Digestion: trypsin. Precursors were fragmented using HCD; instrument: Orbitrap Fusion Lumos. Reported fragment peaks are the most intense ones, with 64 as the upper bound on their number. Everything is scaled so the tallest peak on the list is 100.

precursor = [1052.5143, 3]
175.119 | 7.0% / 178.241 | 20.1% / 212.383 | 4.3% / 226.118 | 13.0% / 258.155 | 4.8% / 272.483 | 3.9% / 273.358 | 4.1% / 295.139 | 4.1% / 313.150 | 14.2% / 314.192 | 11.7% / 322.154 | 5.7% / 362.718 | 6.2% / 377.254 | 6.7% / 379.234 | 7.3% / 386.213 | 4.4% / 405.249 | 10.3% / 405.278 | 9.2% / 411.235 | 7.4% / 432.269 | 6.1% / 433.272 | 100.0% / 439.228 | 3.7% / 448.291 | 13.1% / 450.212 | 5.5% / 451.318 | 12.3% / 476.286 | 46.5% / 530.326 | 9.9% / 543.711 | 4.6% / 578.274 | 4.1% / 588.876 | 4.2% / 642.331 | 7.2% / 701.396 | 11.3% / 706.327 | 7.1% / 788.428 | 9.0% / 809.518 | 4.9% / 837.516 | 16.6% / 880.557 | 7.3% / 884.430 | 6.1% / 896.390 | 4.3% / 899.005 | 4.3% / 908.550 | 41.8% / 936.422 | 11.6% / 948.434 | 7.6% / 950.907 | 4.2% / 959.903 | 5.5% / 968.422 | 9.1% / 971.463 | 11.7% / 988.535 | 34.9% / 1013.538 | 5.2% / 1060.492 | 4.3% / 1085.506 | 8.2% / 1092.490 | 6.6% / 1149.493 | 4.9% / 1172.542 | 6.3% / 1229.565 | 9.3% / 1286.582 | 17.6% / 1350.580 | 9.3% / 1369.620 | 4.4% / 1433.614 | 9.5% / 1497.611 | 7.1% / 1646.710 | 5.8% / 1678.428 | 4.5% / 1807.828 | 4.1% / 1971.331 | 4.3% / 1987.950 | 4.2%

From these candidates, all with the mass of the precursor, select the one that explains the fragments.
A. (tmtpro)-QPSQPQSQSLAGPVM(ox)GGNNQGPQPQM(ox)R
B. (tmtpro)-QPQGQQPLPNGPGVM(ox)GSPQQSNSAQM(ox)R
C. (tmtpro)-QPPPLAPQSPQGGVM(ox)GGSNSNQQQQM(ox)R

C. Matched ions (b and y): 5 for A, 5 for B and 13 for C.

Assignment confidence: 0.99
Marked peaks: y1 175.12, y2-64 258.16, internal PQS-18 295.14, internal PQS 313.15, y2 322.15, internal PPLA 379.23, y3-64 386.21, internal PPPL 405.25, a1 405.28, b1 433.27, internal PQGGV 439.23, y3 450.21, internal PPPLA 476.29, b2 530.33, y4 578.27, y5-64 642.33, y5 706.33, a5 809.52, b5 837.52, a6 880.56, y7-64 884.43, b6 908.55, y18-64^2+ 936.42, y7 948.43, y18-17^2+ 959.90, y18^2+ 968.42, y8-64 971.46, y9-64 1085.51, y10-64 1172.54, y11-64 1229.57, y12-64 1286.58, y12 1350.58, y13-64 1433.61, y13 1497.61